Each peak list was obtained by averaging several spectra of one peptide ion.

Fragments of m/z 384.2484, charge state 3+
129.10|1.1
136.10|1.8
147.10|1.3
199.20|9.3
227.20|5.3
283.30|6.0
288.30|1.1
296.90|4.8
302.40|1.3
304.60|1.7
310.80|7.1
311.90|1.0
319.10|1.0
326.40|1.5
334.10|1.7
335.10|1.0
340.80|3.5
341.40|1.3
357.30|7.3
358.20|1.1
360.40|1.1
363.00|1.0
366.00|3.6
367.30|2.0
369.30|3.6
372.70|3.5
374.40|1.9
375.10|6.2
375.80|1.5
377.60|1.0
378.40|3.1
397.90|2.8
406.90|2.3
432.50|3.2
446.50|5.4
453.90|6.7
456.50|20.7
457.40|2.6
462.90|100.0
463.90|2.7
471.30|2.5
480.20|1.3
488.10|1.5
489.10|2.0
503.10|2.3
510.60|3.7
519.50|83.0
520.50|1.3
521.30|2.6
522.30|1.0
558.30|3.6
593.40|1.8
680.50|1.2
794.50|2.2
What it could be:
#1 IIRPLSNPIK (prob. 99%)
Modifications: none
Organism: Schizosaccharomyces pombe
Order not fixed by the main ion series: R3-L5
Annotation:
y3 +PIK	357.30
y4 +N	471.30
y5 +S	558.30
y8^2 +RPL	462.90
y9^2 +I	519.50
b2 +II	227.20
b7	794.50
b7^2	397.90
b8^2 +P	446.50
b9^2 +I	503.10
a2	199.20
y3 13C	358.20

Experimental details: Biological source: Schizosaccharomyces pombe. Fragmentation used: CID. MS2 resolution: low (0.5 m/z tolerance).